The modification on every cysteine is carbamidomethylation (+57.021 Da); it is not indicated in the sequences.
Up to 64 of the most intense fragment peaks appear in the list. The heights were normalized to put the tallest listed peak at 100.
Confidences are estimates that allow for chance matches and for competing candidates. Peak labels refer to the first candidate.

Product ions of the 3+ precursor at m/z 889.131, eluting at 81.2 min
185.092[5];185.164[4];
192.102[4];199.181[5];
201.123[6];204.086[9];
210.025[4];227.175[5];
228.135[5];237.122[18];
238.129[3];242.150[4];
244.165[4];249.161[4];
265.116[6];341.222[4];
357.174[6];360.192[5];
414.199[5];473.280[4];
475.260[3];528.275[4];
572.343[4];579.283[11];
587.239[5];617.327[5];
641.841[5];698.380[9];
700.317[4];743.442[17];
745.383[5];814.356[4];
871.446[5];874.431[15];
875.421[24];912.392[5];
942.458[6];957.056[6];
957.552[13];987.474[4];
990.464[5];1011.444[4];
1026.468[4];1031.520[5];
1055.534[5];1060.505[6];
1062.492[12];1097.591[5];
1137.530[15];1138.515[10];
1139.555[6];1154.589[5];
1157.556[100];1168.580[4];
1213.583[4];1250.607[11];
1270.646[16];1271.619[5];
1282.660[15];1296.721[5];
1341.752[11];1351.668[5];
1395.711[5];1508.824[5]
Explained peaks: b2 = 185.092; IL-CO internal = 199.181; IL internal = 227.175; IN internal = 228.135; QI internal = 242.150; ADIN internal = 414.199; b10^2 = 528.275; y9^2 = 579.283; b6 = 587.239; y5 = 617.327; b12^2 = 641.841; b13^2 = 698.380; b7 = 700.317; y6 = 745.383; b8 = 814.356; y7 = 874.431; b9 = 942.458; b10 = 1055.534; y8 = 1060.505; y18^2 = 1097.591; y9-H2O = 1139.555; b11 = 1154.589; y9 = 1157.556; y10 = 1270.646; b12 = 1282.660; b14 = 1508.824
Call: SPSQ(deam)ADINKIVQILPWEQNEQVK [high]
Mods: deamidation on Q4
Share of listed intensity explained: 50%
Backbone bonds with an ion: 15 of 22
Protein match: Apolipoprotein B-100 (APOB, P04114)
Position in protein: 568-590
Species: Homo sapiens
Neutral mass: 2664.371 Da

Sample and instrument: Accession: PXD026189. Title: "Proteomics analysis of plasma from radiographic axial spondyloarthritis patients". The specimen is from Homo sapiens. The sample: material: depleted plasma; treatment: adalimumab; clinical group: axial spondyloarthritis, responder. Cleaved with trypsin. The experiment used Q Exactive HF as its mass spectrometer.